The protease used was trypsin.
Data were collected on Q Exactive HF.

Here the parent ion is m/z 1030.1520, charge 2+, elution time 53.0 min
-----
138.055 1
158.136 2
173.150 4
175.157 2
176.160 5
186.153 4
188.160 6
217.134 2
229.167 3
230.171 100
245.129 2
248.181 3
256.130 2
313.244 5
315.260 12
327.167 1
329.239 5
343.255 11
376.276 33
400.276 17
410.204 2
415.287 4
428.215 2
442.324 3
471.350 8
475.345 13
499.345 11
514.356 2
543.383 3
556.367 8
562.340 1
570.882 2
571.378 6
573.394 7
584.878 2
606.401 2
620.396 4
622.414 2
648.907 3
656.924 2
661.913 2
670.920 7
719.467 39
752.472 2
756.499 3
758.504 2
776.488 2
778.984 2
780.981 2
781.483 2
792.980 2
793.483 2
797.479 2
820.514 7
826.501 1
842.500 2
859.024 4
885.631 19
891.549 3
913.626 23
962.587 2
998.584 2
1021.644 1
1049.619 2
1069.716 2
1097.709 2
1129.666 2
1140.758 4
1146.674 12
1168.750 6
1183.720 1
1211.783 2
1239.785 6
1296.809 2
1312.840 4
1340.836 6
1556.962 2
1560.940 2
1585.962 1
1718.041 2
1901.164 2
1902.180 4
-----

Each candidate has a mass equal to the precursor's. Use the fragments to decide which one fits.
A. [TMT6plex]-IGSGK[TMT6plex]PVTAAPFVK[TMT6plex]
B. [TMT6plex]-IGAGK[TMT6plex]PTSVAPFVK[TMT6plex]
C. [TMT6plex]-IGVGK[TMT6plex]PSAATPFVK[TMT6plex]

C - [TMT6plex]-IGVGK[TMT6plex]PSAATPFVK[TMT6plex].

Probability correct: 99%
Fragment assignments: 376.276 [y1], 475.345 [y2], 622.414 [y3], 719.467 [y4], 820.514 [y5], 891.549 [y6], 962.587 [y7], 1049.619 [y8], 1146.674 [y9], 752.472 [y10²⁺], 780.981 [y11²⁺], 859.024 [y13²⁺], 343.255 [b1], 400.276 [b2], 499.345 [b3], 556.367 [b4], 913.626 [b5], 1097.709 [b7], 1168.750 [b8], 584.878 [b8²⁺], 1239.785 [b9], 620.396 [b9²⁺], 1340.836 [b10], 670.920 [b10²⁺], 792.980 [b12²⁺], 661.913 [b10-H2O²⁺], 315.260 [a1], 471.350 [a3], 885.631 [a5], 1069.716 [a7], 1140.758 [a8], 1211.783 [a9], 1312.840 [a10], 1021.644 [parent-NH3²⁺], 217.134 [int PF-CO], 245.129 [int PF], 256.130 [int PSA], 327.167 [int PSAA], 415.287 [int GK[TMT6plex]], 428.215 [int PSAAT], 514.356 [int VGK[TMT6plex]], 571.378 [int GVGK[TMT6plex]], 230.171 [tag ion], 781.483 [y11²⁺ 13C], 793.483 [b12²⁺ 13C]